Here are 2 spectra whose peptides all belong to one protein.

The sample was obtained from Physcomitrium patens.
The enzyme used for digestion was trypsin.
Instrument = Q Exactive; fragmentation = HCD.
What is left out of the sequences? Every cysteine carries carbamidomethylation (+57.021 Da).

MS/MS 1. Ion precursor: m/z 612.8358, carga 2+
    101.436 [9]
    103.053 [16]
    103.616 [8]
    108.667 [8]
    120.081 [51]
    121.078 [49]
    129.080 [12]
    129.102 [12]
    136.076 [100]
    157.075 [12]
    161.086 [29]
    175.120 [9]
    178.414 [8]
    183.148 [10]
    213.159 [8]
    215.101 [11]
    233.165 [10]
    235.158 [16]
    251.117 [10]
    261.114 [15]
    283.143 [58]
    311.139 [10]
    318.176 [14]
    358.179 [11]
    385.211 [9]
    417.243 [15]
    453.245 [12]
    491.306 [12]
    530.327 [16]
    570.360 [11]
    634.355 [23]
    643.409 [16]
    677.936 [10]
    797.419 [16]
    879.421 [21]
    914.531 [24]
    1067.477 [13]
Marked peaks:
* 120.081 = imm(F)
* 129.102 = y1-H2O
* 136.076 = imm(Y)
* 213.159 = int. VI
* 215.101 = int. DV
* 283.143 = a2
* 311.139 = b2
* 318.176 = y3
* 417.243 = y4
* 530.327 = y5
* 643.409 = y6
* 914.531 = y9
Matches:
1. YFGDVILVNGK (confidence 0.99)

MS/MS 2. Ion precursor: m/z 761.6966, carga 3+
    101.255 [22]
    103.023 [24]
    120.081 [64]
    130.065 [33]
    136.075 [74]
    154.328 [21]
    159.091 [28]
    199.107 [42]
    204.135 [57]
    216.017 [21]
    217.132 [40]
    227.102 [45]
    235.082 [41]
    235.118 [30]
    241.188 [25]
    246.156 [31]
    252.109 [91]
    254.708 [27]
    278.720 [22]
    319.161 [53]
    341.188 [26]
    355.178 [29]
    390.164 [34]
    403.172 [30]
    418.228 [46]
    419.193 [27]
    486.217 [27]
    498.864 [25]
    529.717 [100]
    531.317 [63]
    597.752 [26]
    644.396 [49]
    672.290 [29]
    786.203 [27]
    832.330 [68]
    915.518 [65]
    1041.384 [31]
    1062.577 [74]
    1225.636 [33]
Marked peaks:
* 120.081 = imm(F)
* 136.075 = imm(Y)
* 159.091 = imm(W)
* 199.107 = int. PE-CO
* 204.135 = y2
* 227.102 = int. PE
* 235.082 = b2-NH3
* 235.118 = int. HP
* 252.109 = b2
* 319.161 = y3
* 390.164 = int. PEY
* 418.228 = y4
* 419.193 = int. FGDV
* 486.217 = b4
* 529.717 = b8++
* 531.317 = y5
* 644.396 = y6
* 672.290 = b5
* 832.330 = b6
* 915.518 = y9
* 1041.384 = b8-NH3
* 1062.577 = y10
* 1225.636 = y11
Matches:
1. NHPHWCPEYFGDVILVN(deam)GK (confidence 0.99)

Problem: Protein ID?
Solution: Plastocyanin-like domain-containing protein (LOC112273318, A0A2K1IW34).

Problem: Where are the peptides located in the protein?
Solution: NHPHWCPEYFGDVILVNGK (259-277), YFGDVILVNGK (267-277).

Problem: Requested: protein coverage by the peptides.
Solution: 19/581 residues (3%).